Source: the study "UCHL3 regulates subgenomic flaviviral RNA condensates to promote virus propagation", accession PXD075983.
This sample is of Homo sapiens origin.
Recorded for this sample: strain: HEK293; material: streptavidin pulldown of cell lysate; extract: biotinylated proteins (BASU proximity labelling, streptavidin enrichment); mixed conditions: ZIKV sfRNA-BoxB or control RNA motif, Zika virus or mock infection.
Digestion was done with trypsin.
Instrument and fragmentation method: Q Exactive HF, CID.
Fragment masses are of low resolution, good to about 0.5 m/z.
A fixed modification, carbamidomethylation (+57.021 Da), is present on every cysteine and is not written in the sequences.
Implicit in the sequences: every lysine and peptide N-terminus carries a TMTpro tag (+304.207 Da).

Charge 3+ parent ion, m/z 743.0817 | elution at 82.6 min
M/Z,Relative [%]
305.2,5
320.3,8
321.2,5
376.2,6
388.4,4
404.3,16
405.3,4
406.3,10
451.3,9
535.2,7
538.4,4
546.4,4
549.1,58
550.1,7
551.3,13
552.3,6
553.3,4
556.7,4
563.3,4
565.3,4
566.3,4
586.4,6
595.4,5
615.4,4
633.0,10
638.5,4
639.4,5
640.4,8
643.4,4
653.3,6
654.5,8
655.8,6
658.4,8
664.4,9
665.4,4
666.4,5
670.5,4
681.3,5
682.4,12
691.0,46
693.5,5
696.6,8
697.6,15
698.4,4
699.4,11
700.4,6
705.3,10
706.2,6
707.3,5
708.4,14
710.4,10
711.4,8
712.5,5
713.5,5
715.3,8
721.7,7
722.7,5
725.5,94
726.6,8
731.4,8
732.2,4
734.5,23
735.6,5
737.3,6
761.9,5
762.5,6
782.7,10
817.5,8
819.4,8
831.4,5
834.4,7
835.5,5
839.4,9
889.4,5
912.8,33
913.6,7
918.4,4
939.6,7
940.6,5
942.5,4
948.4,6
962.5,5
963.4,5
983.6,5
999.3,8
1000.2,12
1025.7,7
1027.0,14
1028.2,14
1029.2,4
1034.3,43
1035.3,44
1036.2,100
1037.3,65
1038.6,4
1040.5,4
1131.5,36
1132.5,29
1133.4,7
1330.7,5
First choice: VFLKPAEENSGNASR
Assignment confidence: 0.99
Not ruled out: none close
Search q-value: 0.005 | Protein match: Ligand-dependent nuclear receptor-interacting factor 1 (LRIF1, Q5T3J3) | Protein positions: 8-22 | Organism: Homo sapiens | Neutral mass: 2226.223 Da
Fragment ions: 705.3 [y7] | 834.4 [y8] | 1034.3 [y10] | 1131.5 [y11] | 566.3 [y11 2+] | 782.7 [y12 2+] | 839.4 [y13 2+] | 912.8 [y14 2+] | 404.3 [b1] | 551.3 [b2] | 664.4 [b3] | 549.1 [b4 2+] | 633.0 [b6 2+] | 697.6 [b7 2+] | 819.4 [b9 2+] | 983.6 [b13 2+] | 1027.0 [b14 2+] | 405.3 [b1 M+1] | 552.3 [b2 M+1] | 665.4 [b3 M+1] | 706.2 [y7 M+1] | 1132.5 [y11 M+1]